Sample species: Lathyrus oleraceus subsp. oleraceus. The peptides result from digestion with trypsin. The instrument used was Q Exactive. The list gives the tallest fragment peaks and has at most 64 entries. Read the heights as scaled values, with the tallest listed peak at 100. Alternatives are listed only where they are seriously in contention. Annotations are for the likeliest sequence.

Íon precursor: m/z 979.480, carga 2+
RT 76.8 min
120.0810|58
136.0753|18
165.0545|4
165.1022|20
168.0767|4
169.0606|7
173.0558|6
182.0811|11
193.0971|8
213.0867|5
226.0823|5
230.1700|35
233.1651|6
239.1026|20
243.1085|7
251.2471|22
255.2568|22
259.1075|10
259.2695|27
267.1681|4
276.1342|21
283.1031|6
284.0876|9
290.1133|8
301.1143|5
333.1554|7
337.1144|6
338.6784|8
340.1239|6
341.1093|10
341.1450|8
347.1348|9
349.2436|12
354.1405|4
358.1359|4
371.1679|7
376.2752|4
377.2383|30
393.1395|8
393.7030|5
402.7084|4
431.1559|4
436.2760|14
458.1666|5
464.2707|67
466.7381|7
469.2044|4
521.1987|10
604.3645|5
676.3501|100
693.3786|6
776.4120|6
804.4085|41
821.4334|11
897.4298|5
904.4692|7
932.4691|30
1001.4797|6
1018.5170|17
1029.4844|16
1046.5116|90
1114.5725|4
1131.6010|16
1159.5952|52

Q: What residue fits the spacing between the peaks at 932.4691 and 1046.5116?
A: A gap of 114.0425 fits asparagine (N), residue mass 114.0429.

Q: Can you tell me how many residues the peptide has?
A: A total of 15 residues.

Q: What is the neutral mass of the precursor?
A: Neutral mass: 1956.945 Da; formula: (m/z − 1.00728) × 2.

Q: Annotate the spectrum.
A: {"120.08": "immonium F", "136.08": "immonium Y", "173.06": "int GD", "182.08": "y1", "213.09": "int PD", "230.17": "intact tag", "239.10": "y2", "243.11": "int QN", "276.13": "int FQ", "301.11": "int QGD", "333.16": "int FQG", "341.15": "int PDQ", "349.24": "a1", "358.14": "int QGDG", "371.17": "int QQN", "377.24": "b1", "393.14": "y4-18", "436.28": "a2", "464.27": "b2", "469.20": "int PDQQ", "521.20": "y5-18", "676.35": "b4", "776.41": "a5", "804.41": "b5", "904.47": "a6", "932.47": "b6", "1018.52": "a7", "1029.48": "b7-17", "1046.51": "b7", "1131.60": "a8", "1159.60": "b8"}

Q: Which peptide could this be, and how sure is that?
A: [+229.1629]-FSPDQQNLIFQGDGY
ID confidence: 99%

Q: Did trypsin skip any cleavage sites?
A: No missed sites.

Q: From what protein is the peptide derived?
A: Lectin (LECA, P02867, Pisum sativum), residues 41 to 55; number of other genes with the same peptide: 1.

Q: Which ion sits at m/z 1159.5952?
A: Identity of m/z 1159.5952: b8 - the first 8 residues (FSPDQQNL), charge 1+.

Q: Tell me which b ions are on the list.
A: b1, b2, b4, b5, b6, b7 and b8.